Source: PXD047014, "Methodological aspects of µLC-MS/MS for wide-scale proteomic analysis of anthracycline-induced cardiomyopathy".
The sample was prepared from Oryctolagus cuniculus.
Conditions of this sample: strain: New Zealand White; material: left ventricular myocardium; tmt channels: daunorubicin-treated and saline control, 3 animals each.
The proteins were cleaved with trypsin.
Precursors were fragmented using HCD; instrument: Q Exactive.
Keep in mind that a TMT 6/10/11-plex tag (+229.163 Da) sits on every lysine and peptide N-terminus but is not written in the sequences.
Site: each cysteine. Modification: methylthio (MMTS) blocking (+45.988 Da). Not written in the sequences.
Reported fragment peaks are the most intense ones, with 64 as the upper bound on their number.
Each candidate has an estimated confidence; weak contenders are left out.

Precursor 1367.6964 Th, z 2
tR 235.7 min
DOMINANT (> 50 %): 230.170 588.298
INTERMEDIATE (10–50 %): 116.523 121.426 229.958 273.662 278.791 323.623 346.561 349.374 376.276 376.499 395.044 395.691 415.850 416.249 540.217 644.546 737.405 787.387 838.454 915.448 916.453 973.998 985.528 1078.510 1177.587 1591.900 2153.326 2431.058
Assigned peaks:
376.28 y1
737.41 y4
838.45 y5
985.53 y6
416.25 b1
588.30 b3
787.39 b6
915.45 b7
1078.51 b8
1177.59 b9
230.17 intact tag
916.45 b7 isotope
ID: WGDAGAQYVVESTGVFTTMEK
Confidence: confident
Calculated monoisotopic mass: 2733.3726 Da | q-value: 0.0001 | Stretches of unproven order: G2-D3, A4-A6, V10-V15, T18-E20